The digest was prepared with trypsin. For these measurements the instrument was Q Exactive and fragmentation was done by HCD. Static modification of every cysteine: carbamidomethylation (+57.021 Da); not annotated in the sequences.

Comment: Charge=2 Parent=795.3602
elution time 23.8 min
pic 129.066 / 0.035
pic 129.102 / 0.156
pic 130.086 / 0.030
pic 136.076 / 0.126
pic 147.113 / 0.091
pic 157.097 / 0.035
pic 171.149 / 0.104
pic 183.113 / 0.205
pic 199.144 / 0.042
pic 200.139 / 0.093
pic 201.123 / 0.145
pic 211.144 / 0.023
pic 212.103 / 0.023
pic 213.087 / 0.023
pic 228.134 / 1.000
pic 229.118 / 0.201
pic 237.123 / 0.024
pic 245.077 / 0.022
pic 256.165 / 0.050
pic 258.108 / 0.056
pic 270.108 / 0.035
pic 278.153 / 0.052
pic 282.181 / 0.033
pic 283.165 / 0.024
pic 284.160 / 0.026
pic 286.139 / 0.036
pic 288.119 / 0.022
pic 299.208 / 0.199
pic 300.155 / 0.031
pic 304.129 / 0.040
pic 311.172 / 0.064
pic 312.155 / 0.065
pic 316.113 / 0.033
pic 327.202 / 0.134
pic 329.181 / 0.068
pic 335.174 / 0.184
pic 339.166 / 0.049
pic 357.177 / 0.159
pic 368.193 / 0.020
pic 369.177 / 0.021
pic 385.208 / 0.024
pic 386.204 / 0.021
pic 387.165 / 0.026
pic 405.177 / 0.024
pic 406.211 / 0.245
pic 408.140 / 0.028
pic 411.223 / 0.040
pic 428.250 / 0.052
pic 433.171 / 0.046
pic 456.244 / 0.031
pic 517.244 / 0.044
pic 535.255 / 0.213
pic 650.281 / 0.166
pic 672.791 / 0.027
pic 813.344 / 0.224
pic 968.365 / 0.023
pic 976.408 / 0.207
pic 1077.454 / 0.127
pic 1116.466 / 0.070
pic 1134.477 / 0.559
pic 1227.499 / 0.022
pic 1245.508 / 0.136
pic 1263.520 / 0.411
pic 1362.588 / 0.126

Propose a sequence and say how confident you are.
1. AGVVEGTYYDEAGMK: 0.99

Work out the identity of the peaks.
b(2): 129.07
y(1)-H2O: 129.10
y(1)-NH3: 130.09
imm. Y: 136.08
y(1): 147.11
GV internal: 157.10
VV-CO internal: 171.15
VV internal: 199.14
a(3): 200.14
VE-CO internal: 201.12
b(3): 228.13
VE internal: 229.12
DE internal: 245.08
GVV internal: 256.17
EAG internal: 258.11
EGT-H2O internal: 270.11
y(2): 278.15
VEG internal: 286.14
EGT internal: 288.12
a(4): 299.21
DEA internal: 316.11
b(4): 327.20
y(3): 335.17
GVVE internal: 385.21
y(4): 406.21
YDE internal: 408.14
a(5): 428.25
b(5): 456.24
y(5)-H2O: 517.24
y(5): 535.26
y(6): 650.28
y(12)-H2O²⁺: 672.79
y(7): 813.34
y(8): 976.41
y(9): 1077.45
y(10)-H2O: 1116.47
y(10): 1134.48
y(11)-H2O: 1245.51
y(11): 1263.52
y(12): 1362.59

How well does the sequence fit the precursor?
A theoretical m/z of 795.3612 puts the error at -1.3 ppm.

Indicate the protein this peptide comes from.
Large ribosomal subunit protein uL10 (rplJ, C7G6S3), residues 109 to 123.

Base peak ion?
m/z: 228.134 | Ion: b(3) | Description: the first 3 residues (AGV), charge 1+

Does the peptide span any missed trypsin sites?
It has none.